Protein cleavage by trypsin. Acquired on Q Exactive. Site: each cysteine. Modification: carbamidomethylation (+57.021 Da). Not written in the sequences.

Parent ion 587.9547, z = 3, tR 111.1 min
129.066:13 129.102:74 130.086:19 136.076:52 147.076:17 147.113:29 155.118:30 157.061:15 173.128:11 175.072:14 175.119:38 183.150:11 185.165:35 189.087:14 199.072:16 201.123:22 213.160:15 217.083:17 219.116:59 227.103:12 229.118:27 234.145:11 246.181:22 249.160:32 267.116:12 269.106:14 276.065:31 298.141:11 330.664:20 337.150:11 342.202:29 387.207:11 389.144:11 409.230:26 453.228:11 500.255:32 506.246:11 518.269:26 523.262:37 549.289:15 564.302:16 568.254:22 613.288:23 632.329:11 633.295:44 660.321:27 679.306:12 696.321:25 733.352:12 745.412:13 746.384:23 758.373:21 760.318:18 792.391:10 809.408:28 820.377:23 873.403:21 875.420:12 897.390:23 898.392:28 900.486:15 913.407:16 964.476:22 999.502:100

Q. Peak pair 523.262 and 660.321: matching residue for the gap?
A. Difference 137.059, in line with histidine (H) (residue mass 137.059).

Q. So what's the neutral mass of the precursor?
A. First m/z − 1.00728, then × 3: 1760.842 Da.

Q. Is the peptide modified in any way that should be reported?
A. Yes, report oxidation on M1.

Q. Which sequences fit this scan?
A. M[Oxidation]VCDIKPEIHANYR (99%)

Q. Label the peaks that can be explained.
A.
y1 175.119
y4 523.262
y5 660.321
y5 2+ 330.664
y6 2+ 387.207
y8 999.502
y8 2+ 500.255
y9 2+ 564.302
y12 2+ 758.373
a2 219.116
imm. Y 136.076
Further peaks fit a co-eluting peptide: HMALDM[Oxidation]GNEIDTQNR [z=3] - b2 269.106, b4 453.228, y4 518.269, b5 568.254, y5 633.295, y6 746.384, y7 875.420